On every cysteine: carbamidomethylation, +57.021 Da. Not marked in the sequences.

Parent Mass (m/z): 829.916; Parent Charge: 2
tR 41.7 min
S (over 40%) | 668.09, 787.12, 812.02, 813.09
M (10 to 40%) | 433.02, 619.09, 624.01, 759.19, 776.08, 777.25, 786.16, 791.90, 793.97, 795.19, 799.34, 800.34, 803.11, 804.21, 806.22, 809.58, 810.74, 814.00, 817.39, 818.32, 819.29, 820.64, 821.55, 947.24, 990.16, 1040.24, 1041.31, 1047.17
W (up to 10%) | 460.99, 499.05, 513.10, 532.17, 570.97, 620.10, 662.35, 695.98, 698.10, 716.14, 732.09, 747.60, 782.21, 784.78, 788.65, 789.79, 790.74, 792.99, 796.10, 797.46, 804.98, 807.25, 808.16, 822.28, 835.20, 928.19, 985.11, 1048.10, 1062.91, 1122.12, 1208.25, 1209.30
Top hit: VVAAAAEGEELSVEER, probability 0.90
Elemental formula: C69H115N19O28 | Calculated mass: 1657.8159 Da | Share of listed intensity explained: 14% | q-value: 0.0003 | Measured neutral mass: 1657.817 Da | Stretches of unproven order: V1-E7, E14-R16
Annotated peaks: [(433.02, "y3"), (532.17, "y4"), (619.09, "y5"), (620.10, "y5 iso1"), (732.09, "y6"), (820.64, "parent-H2O++"), (990.16, "y8"), (1040.24, "b11"), (1041.31, "b11 iso1"), (1047.17, "y9"), (1048.10, "y9 iso1")]

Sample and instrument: Digestion: trypsin. MS2 fragmentation method: CID. Fragments were measured at unit resolution, so match them within 0.5 m/z.